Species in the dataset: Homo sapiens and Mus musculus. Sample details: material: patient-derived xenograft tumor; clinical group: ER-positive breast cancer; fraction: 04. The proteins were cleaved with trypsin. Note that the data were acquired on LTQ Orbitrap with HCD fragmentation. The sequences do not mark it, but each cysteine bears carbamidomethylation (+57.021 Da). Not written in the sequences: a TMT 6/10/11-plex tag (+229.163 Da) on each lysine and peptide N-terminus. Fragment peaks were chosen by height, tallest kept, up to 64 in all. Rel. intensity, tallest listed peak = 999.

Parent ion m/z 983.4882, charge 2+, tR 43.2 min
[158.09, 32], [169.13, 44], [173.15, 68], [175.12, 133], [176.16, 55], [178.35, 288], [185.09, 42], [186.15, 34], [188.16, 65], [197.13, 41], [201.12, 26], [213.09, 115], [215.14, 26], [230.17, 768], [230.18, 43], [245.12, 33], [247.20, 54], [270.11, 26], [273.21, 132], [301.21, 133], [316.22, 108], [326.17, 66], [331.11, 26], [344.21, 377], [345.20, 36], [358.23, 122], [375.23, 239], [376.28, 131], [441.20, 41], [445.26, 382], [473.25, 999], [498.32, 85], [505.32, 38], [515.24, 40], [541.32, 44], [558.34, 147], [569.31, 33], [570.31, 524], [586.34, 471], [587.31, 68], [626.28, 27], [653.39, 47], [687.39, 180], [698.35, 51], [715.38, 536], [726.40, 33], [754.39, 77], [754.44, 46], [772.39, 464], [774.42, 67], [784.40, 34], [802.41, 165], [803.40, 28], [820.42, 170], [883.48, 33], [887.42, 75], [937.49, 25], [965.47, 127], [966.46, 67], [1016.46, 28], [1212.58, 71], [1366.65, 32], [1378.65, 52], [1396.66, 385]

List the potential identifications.
AGPDPSPVEDGQPDISR
Confidence: 0.99

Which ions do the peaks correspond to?
158.09 y1-NH3
175.12 y1
230.17 tag ion
245.12 y2-NH3
270.11 internal GPD
273.21 a1
301.21 b1
326.17 internal PVE
358.23 b2
375.23 y3
441.20 internal PVED
569.31 y5-H2O
570.31 b4
587.31 y5
626.28 internal PVEDGQ
726.40 a6
754.39 b6
772.39 y7
887.42 y8
1016.46 y9
1212.58 y11
1378.65 y13-H2O
1396.66 y13

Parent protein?
Integrator complex subunit 6 (INTS6, Q9UL03, Homo sapiens), residues 238 to 254.

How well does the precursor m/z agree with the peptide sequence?
Using the theoretical m/z of 983.4894, one obtains an error of -1.2 ppm.

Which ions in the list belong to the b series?
b1, b2, b4 and b6.